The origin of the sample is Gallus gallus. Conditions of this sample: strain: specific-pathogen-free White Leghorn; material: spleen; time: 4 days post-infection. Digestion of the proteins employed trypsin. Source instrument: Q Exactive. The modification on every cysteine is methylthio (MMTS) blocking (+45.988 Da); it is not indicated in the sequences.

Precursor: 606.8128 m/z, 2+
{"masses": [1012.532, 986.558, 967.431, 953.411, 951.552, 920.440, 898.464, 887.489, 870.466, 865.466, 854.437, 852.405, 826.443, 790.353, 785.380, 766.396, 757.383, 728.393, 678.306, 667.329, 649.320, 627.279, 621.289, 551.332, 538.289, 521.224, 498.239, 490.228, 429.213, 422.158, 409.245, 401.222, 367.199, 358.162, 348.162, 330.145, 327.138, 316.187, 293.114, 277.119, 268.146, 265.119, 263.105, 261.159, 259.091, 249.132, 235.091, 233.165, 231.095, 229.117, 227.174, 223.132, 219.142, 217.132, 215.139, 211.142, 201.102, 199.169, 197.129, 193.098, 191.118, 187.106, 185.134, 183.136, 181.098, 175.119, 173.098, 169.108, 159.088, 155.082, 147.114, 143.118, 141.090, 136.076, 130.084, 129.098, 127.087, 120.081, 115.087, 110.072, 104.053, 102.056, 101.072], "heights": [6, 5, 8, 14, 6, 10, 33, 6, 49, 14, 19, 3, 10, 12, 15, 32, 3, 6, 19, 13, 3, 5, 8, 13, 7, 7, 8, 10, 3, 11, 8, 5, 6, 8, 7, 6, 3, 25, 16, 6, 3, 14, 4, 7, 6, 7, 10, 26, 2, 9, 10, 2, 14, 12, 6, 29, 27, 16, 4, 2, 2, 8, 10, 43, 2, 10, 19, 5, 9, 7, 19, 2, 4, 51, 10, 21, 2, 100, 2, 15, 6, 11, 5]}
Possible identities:
#1 EAFVVEEYVK (99%)
Mass error: +3.0 ppm | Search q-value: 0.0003 | Taxon: Gallus gallus | Neutral mass: 1211.611 Da
Annotated peaks: 120.081 is Imm-F; 136.076 is Imm-Y; 766.396 is y6; 147.114 is y1; 865.466 is y7; 667.329 is y5; 102.056 is a1; 422.158 is int EEY; 130.084 is y1-NH3; 967.431 is b8; 358.162 is int VEE; 409.245 is y3; 348.162 is b3; 538.289 is y4; 521.224 is int VEEY; 330.145 is b3-H2O; 1012.532 is y8; 429.213 is b4-H2O; 649.320 is y5-H2O
Probably co-isolated: FLYYEMGYK, 2+, precursor 607.28. Ions: 261.159 is b2; 367.199 is y3; 498.239 is y4; 627.279 is y5; 953.411 is y7